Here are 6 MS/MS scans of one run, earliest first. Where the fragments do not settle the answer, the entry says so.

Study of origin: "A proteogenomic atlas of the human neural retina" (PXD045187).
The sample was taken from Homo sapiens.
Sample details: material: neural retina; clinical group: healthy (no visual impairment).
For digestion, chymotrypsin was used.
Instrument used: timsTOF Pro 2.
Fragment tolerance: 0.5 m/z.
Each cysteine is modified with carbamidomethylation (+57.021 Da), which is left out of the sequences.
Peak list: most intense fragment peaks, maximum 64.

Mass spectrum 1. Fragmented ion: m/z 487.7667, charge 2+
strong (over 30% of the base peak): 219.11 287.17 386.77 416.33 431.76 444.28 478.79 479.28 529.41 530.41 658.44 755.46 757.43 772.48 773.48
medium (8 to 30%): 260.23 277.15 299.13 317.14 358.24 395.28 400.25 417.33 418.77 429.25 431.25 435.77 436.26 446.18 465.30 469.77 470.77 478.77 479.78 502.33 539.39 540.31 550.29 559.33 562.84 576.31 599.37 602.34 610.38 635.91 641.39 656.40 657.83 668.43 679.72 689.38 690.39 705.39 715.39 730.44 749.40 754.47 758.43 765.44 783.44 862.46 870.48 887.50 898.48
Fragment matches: y2 +KL 260.23, y3 +R 416.33, y4 +I 529.41, y5 +E 658.44, y6 +N 772.48, y6^2 386.77, y7 +D 887.50, y7^2 444.28, b3 +SDN 317.14, b4 +E 446.18, b5 +I 559.33, b6 +R 715.39, y5-17 641.39, y6-18 754.47, y7-17 870.48, b3-18 299.13, precursor-18^2 478.79, y3 iso1 417.33, y4 iso1 530.41
Proposed peptide: SDNEIRKL, probability 0.98
Modifications: none
Source protein: U2 small nuclear ribonucleoprotein A' (SNRPA1, P09661)

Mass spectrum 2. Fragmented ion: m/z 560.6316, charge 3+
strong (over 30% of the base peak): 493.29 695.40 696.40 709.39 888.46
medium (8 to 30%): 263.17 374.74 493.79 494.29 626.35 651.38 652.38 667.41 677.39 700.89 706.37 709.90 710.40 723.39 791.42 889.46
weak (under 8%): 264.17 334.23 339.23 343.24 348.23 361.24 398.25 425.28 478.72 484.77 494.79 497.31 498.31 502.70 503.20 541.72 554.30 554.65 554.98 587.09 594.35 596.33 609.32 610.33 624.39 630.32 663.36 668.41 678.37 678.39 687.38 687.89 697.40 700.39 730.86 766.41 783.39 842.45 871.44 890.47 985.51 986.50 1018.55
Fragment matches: y2 +PF 263.17, y6 663.36, y8 +GA 791.42, y9 +P 888.46, y10 +P 985.51, y10^2 493.29, b3 +VSR 343.24, b5 +PG 497.31, b6 +P 594.35, b7 +T 695.40, b7^2 348.23, b15^2 709.39, b7-18 677.39, a7 667.41, b7 iso1 696.40
Proposed peptide: VSRPGPTPPGAKASNPF, probability 0.99
Modifications: none
Source protein: Epsin-1 (EPN1, Q9Y6I3)

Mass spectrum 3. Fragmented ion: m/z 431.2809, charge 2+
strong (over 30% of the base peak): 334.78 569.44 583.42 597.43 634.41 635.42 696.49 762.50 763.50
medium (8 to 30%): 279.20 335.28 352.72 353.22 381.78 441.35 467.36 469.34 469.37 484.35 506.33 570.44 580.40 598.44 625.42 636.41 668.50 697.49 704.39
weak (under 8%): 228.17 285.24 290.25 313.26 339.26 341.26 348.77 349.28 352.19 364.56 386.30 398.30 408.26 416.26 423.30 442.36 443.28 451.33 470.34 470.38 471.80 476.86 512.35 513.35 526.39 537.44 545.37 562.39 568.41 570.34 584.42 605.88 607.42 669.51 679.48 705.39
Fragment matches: y2 +IF 279.20, y5 +IGG 506.33, y6 +K 634.41, y7 +K 762.50, y7^2 381.78, b2 +VK 228.17, b4 +KI 469.34, b5 +G 526.39, b6 +G 583.42, b7 +I 696.49, b3-17 339.26, b4-18 451.33, b7-17 679.48, a4 441.35, a7 668.50, b6 iso1 584.42, y6 iso1 635.42, b7 iso1 697.49, y7 iso1 763.50
Proposed peptide: VKKIGGIF, probability 0.98
Modifications: none
Source protein: Sterol carrier protein 2 (SCP2, P22307)

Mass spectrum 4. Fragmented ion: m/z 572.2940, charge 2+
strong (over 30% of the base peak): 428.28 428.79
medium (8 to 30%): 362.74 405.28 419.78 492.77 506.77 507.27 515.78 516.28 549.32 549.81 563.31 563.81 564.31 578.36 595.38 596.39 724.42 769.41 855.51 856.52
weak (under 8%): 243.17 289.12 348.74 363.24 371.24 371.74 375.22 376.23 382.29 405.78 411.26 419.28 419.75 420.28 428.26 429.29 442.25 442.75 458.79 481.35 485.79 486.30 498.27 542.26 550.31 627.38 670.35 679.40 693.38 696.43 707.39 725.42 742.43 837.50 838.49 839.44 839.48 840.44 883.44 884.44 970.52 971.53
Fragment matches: y3 +NEL 375.22, y7 855.51, y7^2 428.28, y8 +D 970.52, b2 +(ac)-MD 289.12, b4 +PR 542.26, b5 +K 670.35, b6 +V 769.41, b7 +N 883.44, b8^2 +E 506.77, y2-18 243.17, y7-18 837.50, precursor-18^2 563.31, y7 iso1 856.52
Proposed peptide: (ac)-MDPRKVNEL, probability 0.99
Modifications: acetylation on the N-terminus

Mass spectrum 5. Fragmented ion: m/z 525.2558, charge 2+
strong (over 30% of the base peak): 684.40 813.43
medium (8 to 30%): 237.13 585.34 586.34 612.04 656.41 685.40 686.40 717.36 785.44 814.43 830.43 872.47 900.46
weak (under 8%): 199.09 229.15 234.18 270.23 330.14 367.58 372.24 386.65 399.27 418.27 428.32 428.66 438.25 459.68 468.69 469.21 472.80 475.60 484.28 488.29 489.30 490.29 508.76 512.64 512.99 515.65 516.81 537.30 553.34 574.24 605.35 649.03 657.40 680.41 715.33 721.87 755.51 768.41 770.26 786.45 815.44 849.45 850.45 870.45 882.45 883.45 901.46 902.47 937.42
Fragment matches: no ion series assigned
Proposed peptide: not identified

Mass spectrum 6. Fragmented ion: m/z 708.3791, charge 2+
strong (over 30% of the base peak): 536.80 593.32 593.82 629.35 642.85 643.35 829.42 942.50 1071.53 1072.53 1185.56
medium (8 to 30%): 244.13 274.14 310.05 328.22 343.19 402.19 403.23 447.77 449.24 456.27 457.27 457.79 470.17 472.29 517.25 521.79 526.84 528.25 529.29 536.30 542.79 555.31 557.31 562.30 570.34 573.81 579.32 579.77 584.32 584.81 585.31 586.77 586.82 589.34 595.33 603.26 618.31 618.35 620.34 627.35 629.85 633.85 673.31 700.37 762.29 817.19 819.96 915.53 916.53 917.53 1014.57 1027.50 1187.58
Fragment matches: y8 915.53, y9 +V 1014.57, y11^2 +DQ 629.35, b3 +SAD 274.14, b4 +Q 402.19, b8 829.42, b9 +L 942.50, b10 +E 1071.53, b11 +N 1185.56, b11^2 593.32, b12^2 +V 642.85, y3-17 328.22, y4-18 456.27, y5-17 570.34, b6-18 or b11-18^2 584.32, b10 iso1 1072.53
Proposed peptide: SADQVTRALENVL, probability 0.98
Modifications: none
Source protein: NADH dehydrogenase [ubiquinone] 1 alpha subcomplex subunit 2 (NDUFA2, O43678)